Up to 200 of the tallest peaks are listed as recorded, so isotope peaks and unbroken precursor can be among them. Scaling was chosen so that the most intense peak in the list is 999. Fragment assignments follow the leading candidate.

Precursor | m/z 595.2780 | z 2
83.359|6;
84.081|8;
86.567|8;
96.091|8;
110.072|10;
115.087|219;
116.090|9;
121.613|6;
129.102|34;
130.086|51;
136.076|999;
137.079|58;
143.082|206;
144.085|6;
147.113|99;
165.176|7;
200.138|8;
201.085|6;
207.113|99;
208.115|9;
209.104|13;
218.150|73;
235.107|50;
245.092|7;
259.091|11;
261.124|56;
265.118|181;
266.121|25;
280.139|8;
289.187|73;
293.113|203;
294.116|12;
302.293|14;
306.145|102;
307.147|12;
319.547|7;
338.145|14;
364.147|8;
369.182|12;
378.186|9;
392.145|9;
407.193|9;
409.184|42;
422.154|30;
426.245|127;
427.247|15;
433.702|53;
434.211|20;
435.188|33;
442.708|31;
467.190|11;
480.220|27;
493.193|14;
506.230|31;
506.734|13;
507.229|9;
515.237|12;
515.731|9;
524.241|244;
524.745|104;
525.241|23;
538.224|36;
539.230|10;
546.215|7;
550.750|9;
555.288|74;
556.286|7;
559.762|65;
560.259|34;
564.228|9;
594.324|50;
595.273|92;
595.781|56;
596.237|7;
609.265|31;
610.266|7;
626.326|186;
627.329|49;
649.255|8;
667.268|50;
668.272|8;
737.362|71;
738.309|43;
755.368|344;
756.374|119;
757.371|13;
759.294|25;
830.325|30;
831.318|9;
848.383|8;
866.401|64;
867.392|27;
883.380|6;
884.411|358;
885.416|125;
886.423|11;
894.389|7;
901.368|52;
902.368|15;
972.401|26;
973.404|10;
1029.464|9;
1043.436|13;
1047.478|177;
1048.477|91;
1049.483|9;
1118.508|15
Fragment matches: 147.113 [y1]; 218.150 [y2]; 289.187 [y3]; 426.245 [y4]; 555.288 [y5]; 626.326 [y6]; 755.368 [y7]; 378.186 [y7++]; 884.411 [y8]; 442.708 [y8++]; 1047.478 [y9]; 524.241 [y9++]; 1118.508 [y10]; 559.762 [y10++]; 143.082 [b2]; 306.145 [b3]; 435.188 [b4]; 564.228 [b5]; 901.368 [b8]; 972.401 [b9]; 1043.436 [b10]; 129.102 [y1-H2O]; 130.086 [y1-NH3]; 200.138 [y2-H2O]; 737.362 [y7-H2O]; 369.182 [y7-H2O++]; 866.401 [y8-H2O]; 867.392 [y8-NH3]; 433.702 [y8-H2O++]; 1029.464 [y9-H2O]; 515.237 [y9-H2O++]; 515.731 [y9-NH3++]; 550.750 [y10-H2O++]; 546.215 [b5-H2O]; 115.087 [a2]; 407.193 [a4]; 201.085 [int EA]; 207.113 [int AY-CO]; 209.104 [int HA]; 235.107 [int AY]; 259.091 [int EE]; 265.118 [int YE-CO]; 280.139 [int HAA]; 293.113 [int YE]; 338.145 [int AEH]; 409.184 [int AEHA]; 422.154 [int YEE]; 467.190 [int EAEH]; 493.193 [int AYEE]; 84.081 [Imm-K-NH3]; 110.072 [Imm-H]; 136.076 [Imm-Y]; 116.090 [a2 13C]; 137.079 [Imm-Y 13C]; 144.085 [b2 13C]; 208.115 [int AY-CO 13C]; 266.121 [int YE-CO 13C]; 294.116 [int YE 13C]; 307.147 [b3 13C]; 427.247 [y4 13C]; 524.745 [y9++ 13C]; 560.259 [y10++ 13C]; 627.329 [y6 13C]; 756.374 [y7 13C]; 757.371 [y7 13C2]; 885.416 [y8 13C]; 886.423 [y8 13C2]; 902.368 [b8 13C]; 973.404 [b9 13C]; 1048.477 [y9 13C]; 1049.483 [y9 13C2]
First choice: AAYEEAEHAAK (99%)
PTMs: none | Calculated monoisotopic mass: 1188.5411 Da | Precursor error: +0.3 ppm | Explained intensity: 88% | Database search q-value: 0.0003 | Measured neutral mass: 1188.541 Da | Order taken from the database: none

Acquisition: Digestion enzyme: trypsin.